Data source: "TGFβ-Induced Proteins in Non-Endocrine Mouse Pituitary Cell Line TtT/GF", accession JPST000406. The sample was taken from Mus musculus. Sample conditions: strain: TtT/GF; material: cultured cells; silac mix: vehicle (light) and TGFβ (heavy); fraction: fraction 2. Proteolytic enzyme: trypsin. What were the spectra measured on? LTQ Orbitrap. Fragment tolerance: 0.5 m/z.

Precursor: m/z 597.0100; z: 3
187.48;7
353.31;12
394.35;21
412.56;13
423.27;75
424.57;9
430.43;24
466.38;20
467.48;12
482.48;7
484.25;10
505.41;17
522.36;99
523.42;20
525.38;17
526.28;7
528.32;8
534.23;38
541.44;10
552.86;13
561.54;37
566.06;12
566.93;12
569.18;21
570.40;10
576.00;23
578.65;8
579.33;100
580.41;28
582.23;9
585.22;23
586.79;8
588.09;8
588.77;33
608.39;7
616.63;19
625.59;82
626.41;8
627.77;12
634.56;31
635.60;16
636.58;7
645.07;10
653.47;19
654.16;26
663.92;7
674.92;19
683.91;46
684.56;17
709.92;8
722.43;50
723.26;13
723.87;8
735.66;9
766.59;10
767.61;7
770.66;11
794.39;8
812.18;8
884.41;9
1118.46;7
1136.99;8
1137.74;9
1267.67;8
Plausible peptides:
  EQLLLEELVSLVNQR(+6) 99%
PTMs: a heavy SILAC label on R15; Intensity explained: 55%; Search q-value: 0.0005; Source protein: EH domain-binding protein 1-like protein 1 (Ehbp1l1, Q99MS7); Species: Mus musculus; Order not fixed by the main ion series: E1-Q2, L5-V9, S10-L11, N13-R15
Matched peaks: 423.27 -> y3+ +NQR(+6), 522.36 -> y4+ +V, 722.43 -> y6+ +SL, 653.47 -> y11++, 709.92 -> y12++ +L, 766.59 -> y13++ +L, 484.25 -> b4+, 534.23 -> b9++, 1267.67 -> b11+ +SL, 634.56 -> b11++, 683.91 -> b12++ +V, 588.09 -> y10-H2O++, 466.38 -> b4-H2O+, 579.33 -> b5-H2O+, 525.38 -> b9-H2O++, 625.59 -> b11-H2O++, 674.92 -> b12-H2O++, 523.42 -> y4+ isotope, 580.41 -> b5-H2O+ isotope, 723.26 -> y6+ isotope